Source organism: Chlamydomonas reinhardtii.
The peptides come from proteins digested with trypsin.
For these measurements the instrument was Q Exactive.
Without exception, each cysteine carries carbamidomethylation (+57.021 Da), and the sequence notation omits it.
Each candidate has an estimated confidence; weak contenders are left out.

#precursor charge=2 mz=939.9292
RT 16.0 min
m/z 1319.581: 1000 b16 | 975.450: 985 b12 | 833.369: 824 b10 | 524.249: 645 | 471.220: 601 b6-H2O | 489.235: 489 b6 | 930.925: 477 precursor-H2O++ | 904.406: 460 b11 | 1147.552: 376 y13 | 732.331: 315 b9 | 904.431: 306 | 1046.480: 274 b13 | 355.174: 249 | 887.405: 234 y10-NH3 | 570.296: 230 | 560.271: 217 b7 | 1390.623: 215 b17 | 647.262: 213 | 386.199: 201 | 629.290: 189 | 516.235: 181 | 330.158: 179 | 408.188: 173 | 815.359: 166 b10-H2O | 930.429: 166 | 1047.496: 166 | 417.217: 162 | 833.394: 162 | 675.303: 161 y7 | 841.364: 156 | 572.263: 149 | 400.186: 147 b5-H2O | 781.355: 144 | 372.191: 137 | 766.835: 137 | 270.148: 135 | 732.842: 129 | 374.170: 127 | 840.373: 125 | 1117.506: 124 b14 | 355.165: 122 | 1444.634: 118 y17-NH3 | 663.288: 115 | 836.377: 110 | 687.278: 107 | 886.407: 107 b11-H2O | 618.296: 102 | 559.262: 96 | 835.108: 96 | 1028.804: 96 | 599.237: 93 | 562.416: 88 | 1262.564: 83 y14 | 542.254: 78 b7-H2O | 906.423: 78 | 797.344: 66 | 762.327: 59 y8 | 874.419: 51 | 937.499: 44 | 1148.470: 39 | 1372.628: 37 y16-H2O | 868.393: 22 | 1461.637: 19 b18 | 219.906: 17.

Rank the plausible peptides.
ASSTAAAGDTAAAASDAADAGR
Certainty: 0.99

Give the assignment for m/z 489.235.
m/z: 489.235 | Ion: b6 | Description: the first 6 residues (ASSTAA), charge 1+

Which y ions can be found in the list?
y7, y8, y13 and y14.

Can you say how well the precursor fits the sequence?
Calculation gives m/z 939.9248, hence an error of +4.6 ppm.